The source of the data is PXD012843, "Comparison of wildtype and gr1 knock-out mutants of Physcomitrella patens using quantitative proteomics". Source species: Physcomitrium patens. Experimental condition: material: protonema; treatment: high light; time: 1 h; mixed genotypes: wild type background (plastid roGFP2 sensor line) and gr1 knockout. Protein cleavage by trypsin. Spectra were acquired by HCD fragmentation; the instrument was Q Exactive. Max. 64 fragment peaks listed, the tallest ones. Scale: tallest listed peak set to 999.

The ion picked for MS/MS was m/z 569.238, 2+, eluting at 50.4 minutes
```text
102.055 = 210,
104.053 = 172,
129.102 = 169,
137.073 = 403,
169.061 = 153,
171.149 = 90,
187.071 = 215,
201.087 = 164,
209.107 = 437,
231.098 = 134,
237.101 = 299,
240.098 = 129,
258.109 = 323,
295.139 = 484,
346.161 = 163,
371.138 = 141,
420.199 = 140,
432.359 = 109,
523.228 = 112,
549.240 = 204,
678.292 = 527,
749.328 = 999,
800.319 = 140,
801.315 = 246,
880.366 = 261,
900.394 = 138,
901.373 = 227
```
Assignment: EGAMAEENMR
Estimated probability: 99%
Modifications: none
Formula: C43H72N14O18S2
Monoisotopic mass: 1136.4590 Da
Matched intensity: 54%
Cleavages seen: 6 of 9
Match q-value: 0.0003
From protein: Tr-type G domain-containing protein (LOC112288325, A9SYQ2)
Position in protein: 674-683
Measured neutral mass: 1136.461 Da
Order not shown by the fragments: E1-G2, N8-R10
Peak annotations: 102.055: a1, 104.053: imm. M, 169.061: b2-H2O, 187.071: b2, 201.087: internal AE, 240.098: b3-H2O, 258.109: b3, 371.138: b4-H2O, 420.199: y3, 549.240: y4, 678.292: y5, 749.328: y6, 880.366: y7